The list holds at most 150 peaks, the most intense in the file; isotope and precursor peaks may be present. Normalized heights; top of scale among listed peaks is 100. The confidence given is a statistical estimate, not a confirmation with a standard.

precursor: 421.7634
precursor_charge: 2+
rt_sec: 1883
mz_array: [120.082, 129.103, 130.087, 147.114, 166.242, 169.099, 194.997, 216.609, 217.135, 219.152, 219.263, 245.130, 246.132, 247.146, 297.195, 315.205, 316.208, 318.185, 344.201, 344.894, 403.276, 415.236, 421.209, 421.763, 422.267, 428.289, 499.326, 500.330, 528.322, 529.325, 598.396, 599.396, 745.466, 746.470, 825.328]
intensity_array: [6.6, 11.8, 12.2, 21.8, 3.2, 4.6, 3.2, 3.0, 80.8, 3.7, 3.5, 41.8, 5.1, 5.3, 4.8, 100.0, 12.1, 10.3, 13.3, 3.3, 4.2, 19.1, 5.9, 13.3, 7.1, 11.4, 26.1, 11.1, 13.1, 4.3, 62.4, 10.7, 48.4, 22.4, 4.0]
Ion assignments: 147.114 y1 +K, 315.205 y3 +PA, 428.289 y4 +L, 499.326 y5 +A, 598.396 y6 +V, 745.466 y7 +F, 245.130 b2 +PF, 344.201 b3 +V, 415.236 b4 +A, 528.322 b5 +L, 129.103 y1-H2O, 130.087 y1-NH3, 297.195 y3-H2O, 217.135 a2, 500.330 a5, 421.763 p++, 169.099 int PA, 219.152 int FV-CO, 247.146 int FV, 318.185 int FVA, 120.082 imm. F, 246.132 b2 M+1, 316.208 y3 M+1, 422.267 p++ M+1, 529.325 b5 M+1, 599.396 y6 M+1, 746.470 y7 M+1
Top candidate: PFVALPAK (very strong, 99%)
Modified residues: none
Chemical formula: C42H67N9O9
Error: +7.2 ppm
Intensity explained: 95%
Backbone bonds with an ion: 6 of 7
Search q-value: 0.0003
Protein: UDP-N-acetylglucosamine--N-acetylmuramyl-(pentapeptide) pyrophosphoryl-undecaprenol N-acetylglucosamine transferase (murG, A0A4P6HJB8)
Precursor neutral mass: 841.512 Da

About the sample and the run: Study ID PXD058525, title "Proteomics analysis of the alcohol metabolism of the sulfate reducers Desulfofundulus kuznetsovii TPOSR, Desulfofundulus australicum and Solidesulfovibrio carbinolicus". Sample details: material: cells; genotype: wild type; treatment: electron donor: ethanol; dose: 20 mM; medium: sulfate basal medium with cobalt and vitamin B12; time: mid-exponential phase. Digestion: trypsin. Peptides were fragmented with HCD and the spectra were recorded on Orbitrap Exploris 480.